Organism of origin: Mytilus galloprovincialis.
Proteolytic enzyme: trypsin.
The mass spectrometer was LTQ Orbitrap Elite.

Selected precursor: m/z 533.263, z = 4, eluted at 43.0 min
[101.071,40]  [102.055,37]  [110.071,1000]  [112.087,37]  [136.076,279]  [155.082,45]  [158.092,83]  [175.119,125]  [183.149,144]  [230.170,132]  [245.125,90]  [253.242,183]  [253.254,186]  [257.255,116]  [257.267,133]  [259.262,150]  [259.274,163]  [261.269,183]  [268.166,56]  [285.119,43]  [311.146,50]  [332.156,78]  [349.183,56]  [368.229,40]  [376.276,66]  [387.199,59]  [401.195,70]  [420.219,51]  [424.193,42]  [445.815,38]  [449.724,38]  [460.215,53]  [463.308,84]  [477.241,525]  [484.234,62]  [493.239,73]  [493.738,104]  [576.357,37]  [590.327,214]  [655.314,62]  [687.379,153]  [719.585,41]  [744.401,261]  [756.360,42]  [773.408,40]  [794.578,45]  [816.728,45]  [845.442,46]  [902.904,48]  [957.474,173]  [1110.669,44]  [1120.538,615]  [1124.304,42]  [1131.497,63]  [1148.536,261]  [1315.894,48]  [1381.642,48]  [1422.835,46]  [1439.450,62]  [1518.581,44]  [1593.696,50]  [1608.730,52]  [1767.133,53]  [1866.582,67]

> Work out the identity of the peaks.
102.055 imm. E, 110.071 imm. H, 112.087 imm. R-NH3, 136.076 imm. Y, 155.082 int(GP), 158.092 y1-NH3, 175.119 y1, 245.125 y2-NH3, 268.166 int(GPI), 332.156 y3-NH3, 349.183 y3, 401.195 b6²⁺, 420.219 y4, 449.724 b7²⁺, 460.215 y5-NH3, 477.241 y5, 484.234 b8-H2O²⁺, 493.239 b8²⁺, 590.327 y6, 655.314 b5-NH3, 687.379 y7, 744.401 y8, 845.442 y9, 1120.538 a9, 1131.497 b9-NH3, 1148.536 b9

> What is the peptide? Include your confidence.
- TRREEEPSYHTGPIGASSR	99%

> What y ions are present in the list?
y1, y3, y4, y5, y6, y7, y8 and y9.

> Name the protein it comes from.
Epidermal growth factor receptor kinase substrate 8 (MGAL_10B049922, A0A8B6GM96), residues 466 to 484.